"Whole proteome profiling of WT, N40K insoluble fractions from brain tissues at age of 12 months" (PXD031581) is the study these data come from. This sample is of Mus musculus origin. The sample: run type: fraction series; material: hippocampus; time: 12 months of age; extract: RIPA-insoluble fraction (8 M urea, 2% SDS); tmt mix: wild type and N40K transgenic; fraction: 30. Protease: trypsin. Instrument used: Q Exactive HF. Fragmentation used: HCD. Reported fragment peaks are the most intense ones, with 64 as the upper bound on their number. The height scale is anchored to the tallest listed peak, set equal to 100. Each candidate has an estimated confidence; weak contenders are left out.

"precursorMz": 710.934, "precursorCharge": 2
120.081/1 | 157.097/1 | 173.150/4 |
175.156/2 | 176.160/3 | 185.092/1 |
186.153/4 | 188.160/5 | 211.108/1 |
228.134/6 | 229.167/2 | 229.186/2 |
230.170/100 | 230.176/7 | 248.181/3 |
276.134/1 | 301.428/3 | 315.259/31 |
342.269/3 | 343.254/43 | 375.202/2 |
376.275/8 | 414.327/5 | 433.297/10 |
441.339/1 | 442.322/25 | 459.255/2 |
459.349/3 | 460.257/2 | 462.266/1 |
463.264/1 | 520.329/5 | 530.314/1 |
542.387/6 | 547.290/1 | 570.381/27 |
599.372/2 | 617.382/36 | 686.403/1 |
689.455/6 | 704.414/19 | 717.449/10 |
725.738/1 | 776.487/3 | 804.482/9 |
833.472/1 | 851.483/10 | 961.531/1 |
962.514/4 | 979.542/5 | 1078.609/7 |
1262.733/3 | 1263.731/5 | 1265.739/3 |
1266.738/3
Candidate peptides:
1. [TMT6plex]-IVQFSPSGK[TMT6plex] (confidence 0.99)
PTMs: a TMT 6/10/11-plex tag on the N-terminus and a TMT 6/10/11-plex tag on K9
Elemental formula: C60[13C]8H111N13[15N]2O17
Calculated monoisotopic mass: 1419.8491 Da
Matched intensity: 85%
Bond coverage: 8 of 8
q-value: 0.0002
Source protein: Peptidyl-glycine alpha-amidating monooxygenase (Pam, P97467)
Protein positions: 659-667
Species: Mus musculus
Peaks accounted for:
- cleaved tag, 230.170
- b_1+, 343.254
- y_4+, 617.382
- a_1+, 315.259
- b_3+, 570.381
- b_2+, 442.322
- y_5+, 704.414
- y_6+, 851.483
- b_4+, 717.449
- y_2+, 433.297
- b_5+, 804.482
- y_1+, 376.275
- y_8+, 1078.609
- VQ internal, 228.134
- a_4+, 689.455
- a_3+, 542.387
- y_3+, 520.329
- a_2+, 414.327
- y_7+, 979.542
- y_7-NH3+, 962.514
- a_5+, 776.487
- y_4-H2O+, 599.372
- VQF internal, 375.202
- QF internal, 276.134
- SP internal, 185.092
- SP-CO internal, 157.097
- y_7-H2O+, 961.531
- imm. F, 120.081
- y_5-H2O+, 686.403
- y_6-H2O+, 833.472